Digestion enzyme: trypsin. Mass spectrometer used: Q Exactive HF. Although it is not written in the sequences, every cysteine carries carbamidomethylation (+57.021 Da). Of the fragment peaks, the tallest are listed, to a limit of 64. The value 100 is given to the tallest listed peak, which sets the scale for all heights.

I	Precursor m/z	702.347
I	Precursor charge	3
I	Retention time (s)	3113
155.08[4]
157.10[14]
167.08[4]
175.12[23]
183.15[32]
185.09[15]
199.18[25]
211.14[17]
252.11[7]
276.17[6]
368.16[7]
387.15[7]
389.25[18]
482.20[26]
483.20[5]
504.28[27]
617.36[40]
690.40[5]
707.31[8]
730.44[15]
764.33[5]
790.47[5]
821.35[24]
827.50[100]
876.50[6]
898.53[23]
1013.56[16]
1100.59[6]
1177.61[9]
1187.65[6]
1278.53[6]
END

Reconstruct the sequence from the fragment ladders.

The neutral mass calculated from the precursor m/z 702.347 and charge 3+ is 2104.019 Da.

The y ladder begins at 19.018 (water plus a proton) and is read from the C-terminus:
y1 175.12: +156.10 = R
y2 276.17: +101.05 = T
y3 389.25: +113.08 = L/I
y4 504.28: +115.03 = D
y5 617.36: +113.08 = L/I
y6 730.44: +113.08 = L/I
y7 827.50: +97.06 = P
y8 898.53: +71.03 = A
y9 1013.56: +115.03 = D
y10 1100.59: +87.03 = S
How far from the last y ion to MH+? 1004.44 = an unread stretch

b ions: N-terminus first, starting mass one proton (1.007):
b? 368.16: +367.15 = an unread stretch
b? 482.20: +114.04 = N
b? 707.31: +225.11 = maybe P + Q; order not shown
b? 764.33: +57.02 = G
b? 821.35: +57.02 = G
b? 1278.53: +457.18 = an unread stretch

Between the cleavages of b 821.35 and y 1100.59, by the precursor mass: 184.09 = maybe P + S; order not shown

The steps fix (367.15 Da)N(225.11 Da)GG(184.09 Da)SDAPLLDLTR, where a mass stands for residues that they leave open. L = Leu or Ile.

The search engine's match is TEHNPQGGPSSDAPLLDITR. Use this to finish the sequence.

367.15: TEH, 367.149 by calculation
225.11: PQ, 225.111 by calculation
184.09: PS, 184.085 by calculation
The peptide's calculated mass is 2104.019 Da.

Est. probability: 99%
Assigned peaks: 175.12 (y1) | 276.17 (y2) | 389.25 (y3) | 504.28 (y4) | 617.36 (y5) | 730.44 (y6) | 827.50 (y7) | 898.53 (y8) | 1013.56 (y9) | 1100.59 (y10) | 368.16 (b3) | 482.20 (b4) | 707.31 (b6) | 764.33 (b7) | 821.35 (b8) | 1278.53 (b13) | 155.08 (int(GP)) | 157.10 (int(PS-CO)) | 167.08 (int(PS-H2O)) | 183.15 (int(PL-CO)) | 185.09 (int(PS)) | 211.14 (int(PL)) | 252.11 (int(HN)) | 387.15 (int(PSSD))